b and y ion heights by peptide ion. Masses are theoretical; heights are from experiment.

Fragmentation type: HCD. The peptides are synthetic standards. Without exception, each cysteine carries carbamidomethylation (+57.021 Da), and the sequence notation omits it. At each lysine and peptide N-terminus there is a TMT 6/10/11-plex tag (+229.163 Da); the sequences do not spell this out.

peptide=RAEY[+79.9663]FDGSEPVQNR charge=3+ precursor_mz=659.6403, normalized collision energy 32
1391.563 0.03 y(11)
1364.572 0.04 b(9)
1148.533 0.04 y(10)
1091.476 0.02 b(6)
1001.465 0.08 y(9)
901.901 0.02 b(13)++
886.438 0.35 y(8)
844.880 0.02 b(12)++
829.416 0.09 y(7)
780.850 0.05 b(11)++
742.384 0.12 y(6)
731.316 0.10 b(10)++
682.790 0.58 b(9)++
618.268 0.18 b(8)++
613.342 0.97 y(5)
586.351 0.02 b(3)
574.752 0.17 b(7)++
546.242 1.00 b(6)++
516.289 0.07 y(4)
488.728 0.13 b(5)++
417.220 0.12 y(3)
415.194 0.20 b(4)++
386.271 0.03 b(1)
307.174 0.24 y(5)++
293.679 0.23 b(3)++
289.162 0.05 y(2)
229.158 0.04 b(2)++
193.639 0.05 b(1)++
175.119 0.11 y(1)

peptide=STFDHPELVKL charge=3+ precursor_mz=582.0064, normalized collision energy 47
927.608 0.04 y(6)
830.555 0.07 y(5)
817.404 0.08 b(5)
701.512 0.12 y(4)
680.345 1.00 b(4)
588.428 0.20 y(3)
565.318 0.12 b(3)
522.253 0.06 b(7)++
489.360 0.32 y(2)
457.732 0.01 b(6)++
418.250 0.22 b(2)
409.206 0.12 b(5)++
317.202 0.14 b(1)
132.102 0.01 y(1)

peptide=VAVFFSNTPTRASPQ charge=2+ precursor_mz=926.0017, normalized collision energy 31
1607.874 0.04 b(13)
1522.765 0.27 y(14)
1520.842 0.01 b(12)
1451.728 0.15 y(13)
1352.659 0.36 y(12)
1293.704 0.01 b(10)
1205.591 0.27 y(11)
1095.604 0.19 b(8)
1058.522 0.26 y(10)
994.556 0.11 b(7)
971.490 0.11 y(9)
880.513 0.12 b(6)
857.448 0.11 y(8)
852.967 0.08 b(14)++
804.441 0.39 b(13)++
793.481 0.24 b(5)
760.925 0.11 b(12)++
756.400 0.26 y(7)
725.406 0.19 b(11)++
659.347 0.01 y(6)
646.413 0.48 b(4)
558.299 0.03 y(5)
499.344 1.00 b(3)
400.276 0.99 b(2)
331.161 0.12 y(3)
329.239 0.96 b(1)
244.129 0.67 y(2)
147.076 0.08 y(1)

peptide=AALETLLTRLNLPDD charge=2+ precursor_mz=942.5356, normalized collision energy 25
1538.947 0.12 b(12)
1512.827 0.03 y(13)
1425.863 0.03 b(11)
1399.743 0.05 y(12)
1270.700 0.09 y(11)
1169.652 0.03 y(10)
1056.568 0.05 y(9)
1042.635 0.03 b(8)
876.017 1.00 b(14)++
842.437 0.04 y(7)
828.503 0.08 b(6)
818.503 0.04 b(13)++
769.977 0.89 b(12)++
713.435 0.16 b(11)++
686.336 0.04 y(6)
656.414 0.05 b(10)++
614.371 0.12 b(4)
599.871 0.06 b(9)++
573.251 0.03 y(5)
485.328 0.08 b(3)
459.209 0.07 y(4)
372.244 0.10 b(2)
346.124 0.34 y(3)
301.207 0.08 b(1)

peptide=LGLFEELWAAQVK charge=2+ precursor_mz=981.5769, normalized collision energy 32
1619.899 0.21 y(12)
1586.878 0.16 b(12)
1487.810 0.16 b(11)
1449.794 0.26 y(10)
1359.751 0.21 b(10)
1302.725 0.21 y(9)
1288.714 0.37 b(9)
1217.677 0.37 b(8)
1173.683 0.26 y(8)
1044.640 0.32 y(7)
1031.597 0.79 b(7)
931.556 0.63 y(6)
918.513 0.68 b(6)
789.471 0.37 b(5)
745.477 0.68 y(5)
674.440 0.63 y(4)
660.428 0.32 b(4)
603.403 0.42 y(3)
513.360 0.58 b(3)
475.344 0.53 y(2)
400.276 0.32 b(2)
376.276 1.00 y(1)
343.254 0.47 b(1)

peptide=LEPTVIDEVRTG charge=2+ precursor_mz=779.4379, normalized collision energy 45
1215.622 0.07 y(11)
1086.579 0.33 y(10)
997.577 0.20 b(7)
888.479 0.06 y(8)
882.550 0.05 b(6)
789.410 0.11 y(7)
769.466 0.44 b(5)
676.326 0.12 y(6)
670.397 0.51 b(4)
569.350 0.07 b(3)
561.299 0.73 y(5)
495.267 0.05 y(9)++
472.297 1.00 b(2)
432.257 0.94 y(4)
343.254 0.95 b(1)
333.188 0.16 y(3)
177.087 0.10 y(2)

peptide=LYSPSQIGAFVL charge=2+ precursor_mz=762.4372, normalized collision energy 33
1293.704 0.10 b(10)
1146.636 0.52 b(9)
1075.599 0.16 b(8)
1018.557 0.19 y(10)
905.493 1.00 b(6)
777.434 0.19 b(5)
593.350 0.58 b(3)
506.318 0.22 b(2)
378.239 0.03 y(3)
343.254 0.07 b(1)
231.170 0.19 y(2)
132.102 0.01 y(1)

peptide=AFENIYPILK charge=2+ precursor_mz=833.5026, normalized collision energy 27
1365.798 0.09 y(9)
1218.729 0.05 y(8)
1177.646 0.11 b(8)
1089.687 0.19 y(7)
975.644 0.09 y(6)
967.509 0.58 b(6)
862.560 0.56 y(5)
804.445 0.55 b(5)
699.497 1.00 y(4)
691.361 0.25 b(4)
577.318 0.32 b(3)
489.360 0.23 y(2)
448.276 0.14 b(2)
376.276 0.56 y(1)
301.207 0.29 b(1)

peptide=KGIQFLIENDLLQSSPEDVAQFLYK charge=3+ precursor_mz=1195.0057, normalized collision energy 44
1616.941 0.08 b(10)
1612.842 0.01 y(12)
1501.914 0.02 b(9)
1438.778 0.04 y(10)
1387.871 0.04 b(8)
1258.829 0.07 b(7)
1212.683 0.02 y(8)
1145.745 0.26 b(6)
1097.656 0.04 y(7)
1032.661 0.33 b(5)
998.587 0.12 y(6)
927.550 0.10 y(5)
885.592 0.38 b(4)
865.516 0.03 b(11)++
808.974 0.51 b(10)++
799.492 0.21 y(4)
757.534 0.18 b(3)
751.461 0.06 b(9)++
694.439 0.23 b(8)++
652.423 0.25 y(3)
644.450 0.19 b(2)
629.918 0.31 b(7)++
587.428 0.21 b(1)
573.376 0.93 b(6)++
539.339 0.40 y(2)
516.834 1.00 b(5)++
443.300 0.90 b(4)++
379.270 0.18 b(3)++
376.276 0.37 y(1)
322.728 0.05 b(2)++
294.218 0.02 b(1)++

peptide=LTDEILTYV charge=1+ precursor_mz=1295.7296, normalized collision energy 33
1178.651 0.07 b(8)
1015.587 0.31 b(7)
914.540 0.62 b(6)
801.456 0.79 b(5)
688.371 1.00 b(4)
559.329 0.57 b(3)
444.302 0.10 b(2)
343.254 0.19 b(1)
281.150 0.01 y(2)